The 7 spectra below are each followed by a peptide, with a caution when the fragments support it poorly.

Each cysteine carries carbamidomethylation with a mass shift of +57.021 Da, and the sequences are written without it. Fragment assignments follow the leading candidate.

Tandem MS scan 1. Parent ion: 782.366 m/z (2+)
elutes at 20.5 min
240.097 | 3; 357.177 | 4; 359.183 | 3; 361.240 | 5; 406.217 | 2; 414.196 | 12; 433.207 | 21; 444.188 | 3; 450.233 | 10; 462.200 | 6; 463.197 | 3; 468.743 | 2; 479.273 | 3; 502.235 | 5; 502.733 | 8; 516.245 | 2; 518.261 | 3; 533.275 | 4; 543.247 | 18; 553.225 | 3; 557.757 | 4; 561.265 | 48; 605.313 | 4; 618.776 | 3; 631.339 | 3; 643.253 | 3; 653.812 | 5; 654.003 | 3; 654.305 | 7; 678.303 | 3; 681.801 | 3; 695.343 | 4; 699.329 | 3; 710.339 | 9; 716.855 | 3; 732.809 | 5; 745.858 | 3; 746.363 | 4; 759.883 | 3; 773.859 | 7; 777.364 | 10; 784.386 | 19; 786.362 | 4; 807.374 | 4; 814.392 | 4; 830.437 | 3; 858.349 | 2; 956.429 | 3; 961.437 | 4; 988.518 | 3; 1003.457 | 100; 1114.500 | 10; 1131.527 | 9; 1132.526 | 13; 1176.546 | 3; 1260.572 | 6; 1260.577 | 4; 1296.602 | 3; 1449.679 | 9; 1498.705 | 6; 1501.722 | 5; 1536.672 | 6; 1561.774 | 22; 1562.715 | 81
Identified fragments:
ion	m/z
y9+	1003.457
b5+	561.265
b4+	433.207
b5-H2O+	543.247
int. GVEQ	414.196
y7+	777.364
y10-NH3+	1114.500
y10+	1131.527
precursor-NH3++	773.859
y11+	1260.572
y9++	502.235
y3+	361.240
int. VEQ	357.177
y10-NH3++	557.757
y5+	605.313
a5+	533.275
Shortlist: {"FGVEQPEGDEDLTK": "fairly high, 90%"}
Modifications: none; Bonds covered: 6 of 13

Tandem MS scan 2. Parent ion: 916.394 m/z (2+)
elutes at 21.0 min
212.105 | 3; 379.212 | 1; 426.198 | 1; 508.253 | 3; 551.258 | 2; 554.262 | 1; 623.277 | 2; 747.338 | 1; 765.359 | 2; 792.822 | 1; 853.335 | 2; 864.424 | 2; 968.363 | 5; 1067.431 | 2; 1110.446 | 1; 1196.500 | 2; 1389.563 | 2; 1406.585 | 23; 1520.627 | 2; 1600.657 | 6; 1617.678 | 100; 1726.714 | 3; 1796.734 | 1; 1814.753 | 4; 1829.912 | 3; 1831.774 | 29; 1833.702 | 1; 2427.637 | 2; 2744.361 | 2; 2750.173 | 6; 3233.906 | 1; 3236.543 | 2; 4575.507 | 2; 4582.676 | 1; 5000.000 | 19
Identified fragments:
ion	m/z
y14+	1617.678
precursor+	1831.774
y12+	1406.585
y14-NH3+	1600.657
y8+	968.363
y4+	508.253
int. PN	212.105
b8+	864.424
b7+	765.359
y9+	1067.431
y13+	1520.627
int. PNPNQ	551.258
y12-NH3+	1389.563
y5+	623.277
y7+	853.335
y3+	379.212
b4+	426.198
b7-H2O+	747.338
int. PNQVD	554.262
Shortlist: {"DVPNPNQVDDDDEGFR": "high, 99%"}
Modifications: none; Bonds covered: 9 of 15

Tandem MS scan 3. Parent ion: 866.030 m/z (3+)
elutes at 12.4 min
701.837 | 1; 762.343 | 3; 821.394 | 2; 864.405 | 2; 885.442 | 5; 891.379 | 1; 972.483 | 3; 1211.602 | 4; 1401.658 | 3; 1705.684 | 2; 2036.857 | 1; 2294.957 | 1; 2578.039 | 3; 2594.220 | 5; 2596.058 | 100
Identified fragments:
ion	m/z
precursor+	2596.058
y7+	762.343
b14+	1705.684
y8+	891.379
y20+	2294.957
y18+	2036.857
Shortlist: {"DWEESKDDQKDAEEESEDQAGR": "low, 60%", "anything else": "low, 40%"}

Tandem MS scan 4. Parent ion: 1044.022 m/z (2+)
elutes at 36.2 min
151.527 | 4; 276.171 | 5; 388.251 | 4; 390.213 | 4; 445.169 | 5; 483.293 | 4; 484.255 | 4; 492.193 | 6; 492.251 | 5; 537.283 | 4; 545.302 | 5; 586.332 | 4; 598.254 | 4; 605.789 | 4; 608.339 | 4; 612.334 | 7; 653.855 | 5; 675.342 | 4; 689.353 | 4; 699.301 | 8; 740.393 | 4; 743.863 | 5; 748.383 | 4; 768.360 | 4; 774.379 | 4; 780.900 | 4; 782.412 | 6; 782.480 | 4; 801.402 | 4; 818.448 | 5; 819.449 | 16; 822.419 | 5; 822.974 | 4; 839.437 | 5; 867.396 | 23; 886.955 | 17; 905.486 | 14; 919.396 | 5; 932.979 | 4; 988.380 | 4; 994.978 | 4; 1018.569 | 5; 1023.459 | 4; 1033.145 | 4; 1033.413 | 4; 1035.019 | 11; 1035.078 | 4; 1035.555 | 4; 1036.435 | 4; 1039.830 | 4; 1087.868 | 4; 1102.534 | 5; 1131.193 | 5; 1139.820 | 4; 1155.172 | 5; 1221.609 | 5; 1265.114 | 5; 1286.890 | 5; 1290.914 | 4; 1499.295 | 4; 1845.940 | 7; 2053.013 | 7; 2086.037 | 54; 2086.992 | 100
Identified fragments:
ion	m/z
y16++	886.955
y8+	905.486
precursor-H2O++	1035.019
b7+	699.301
y7+	818.448
y9+	1018.569
y14-NH3++	801.402
y4+	537.283
y3+	390.213
b6+	598.254
Shortlist: {"ENAPGETPCLLSPALFQSR": "fairly high, 90%"}
Modifications: only the fixed ones; Bonds covered: 8 of 18

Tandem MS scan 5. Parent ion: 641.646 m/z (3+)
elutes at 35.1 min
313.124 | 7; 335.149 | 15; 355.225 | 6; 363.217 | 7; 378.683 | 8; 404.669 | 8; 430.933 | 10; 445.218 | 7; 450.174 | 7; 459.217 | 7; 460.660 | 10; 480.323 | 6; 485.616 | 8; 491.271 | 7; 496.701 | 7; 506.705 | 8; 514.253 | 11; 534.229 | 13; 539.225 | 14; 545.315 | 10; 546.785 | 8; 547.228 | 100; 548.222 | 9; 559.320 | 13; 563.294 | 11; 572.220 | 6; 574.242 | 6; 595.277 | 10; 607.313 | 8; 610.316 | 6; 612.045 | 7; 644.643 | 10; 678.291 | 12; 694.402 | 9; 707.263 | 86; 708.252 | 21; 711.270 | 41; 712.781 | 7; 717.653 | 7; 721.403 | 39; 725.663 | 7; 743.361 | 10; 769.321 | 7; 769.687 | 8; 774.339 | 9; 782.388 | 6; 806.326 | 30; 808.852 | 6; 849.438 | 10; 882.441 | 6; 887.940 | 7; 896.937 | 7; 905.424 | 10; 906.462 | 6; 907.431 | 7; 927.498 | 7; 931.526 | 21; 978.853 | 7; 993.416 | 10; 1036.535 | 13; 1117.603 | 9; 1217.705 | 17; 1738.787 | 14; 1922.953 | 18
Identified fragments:
ion	m/z
y4+	547.228
y5+	707.263
b7+	721.403
y6+	806.326
b9+	931.526
y2+	335.149
b10++	559.320
b10+	1117.603
y7++	496.701
y3+	450.174
Shortlist: {"GNSVLHLPLWVCPDCR": "fairly high, 90%"}
Modifications: only the fixed ones; Bonds covered: 7 of 15

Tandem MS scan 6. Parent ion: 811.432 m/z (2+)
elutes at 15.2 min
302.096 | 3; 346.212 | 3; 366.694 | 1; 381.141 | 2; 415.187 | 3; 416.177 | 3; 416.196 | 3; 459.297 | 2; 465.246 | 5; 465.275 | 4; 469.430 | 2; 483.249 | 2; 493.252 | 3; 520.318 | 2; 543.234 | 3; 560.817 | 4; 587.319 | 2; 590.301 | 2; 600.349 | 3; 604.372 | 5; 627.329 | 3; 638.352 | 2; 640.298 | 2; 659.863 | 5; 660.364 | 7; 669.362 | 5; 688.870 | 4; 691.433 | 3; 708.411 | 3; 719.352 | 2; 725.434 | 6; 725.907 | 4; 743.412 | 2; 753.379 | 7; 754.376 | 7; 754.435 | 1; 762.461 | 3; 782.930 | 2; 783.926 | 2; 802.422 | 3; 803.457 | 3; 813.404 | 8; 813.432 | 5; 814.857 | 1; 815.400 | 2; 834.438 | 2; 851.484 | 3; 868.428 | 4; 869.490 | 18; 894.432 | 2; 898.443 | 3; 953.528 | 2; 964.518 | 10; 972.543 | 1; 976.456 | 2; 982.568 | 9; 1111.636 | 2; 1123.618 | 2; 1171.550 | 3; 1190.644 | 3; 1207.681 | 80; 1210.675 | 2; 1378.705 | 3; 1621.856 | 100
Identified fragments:
ion	m/z
precursor+	1621.856
y11+	1207.681
y8+	869.490
y9+	982.568
y12-NH3++	660.364
b7+	753.379
y6+	725.434
y12-H2O++	659.863
b13+	1378.705
y6-NH3+	708.411
precursor-H2O++	802.422
y8-H2O+	851.484
b4+	415.187
y11-NH3+	1190.644
b10-H2O+	976.456
b6+	640.298
y14++	782.930
Shortlist: {"GDLEPQLGSPQQKPK": "fairly high, 90%"}
Modifications: none; Bonds covered: 6 of 14

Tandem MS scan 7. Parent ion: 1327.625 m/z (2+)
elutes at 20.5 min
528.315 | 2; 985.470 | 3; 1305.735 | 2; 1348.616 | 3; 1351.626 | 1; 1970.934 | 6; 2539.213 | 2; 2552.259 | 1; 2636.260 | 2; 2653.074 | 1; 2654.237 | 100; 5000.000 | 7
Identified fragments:
ion	m/z
precursor+	2654.237
y5+	528.315
y25+	2539.213
Shortlist: {"DPQCSASSELSGPSTPLHTSSPVQGK": "low, 60%", "anything else": "low, 40%"}

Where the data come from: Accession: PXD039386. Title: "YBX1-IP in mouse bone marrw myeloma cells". Sample species: Mus musculus. Digested with trypsin. MS2 spectra: CID, acquired on Q Exactive HF.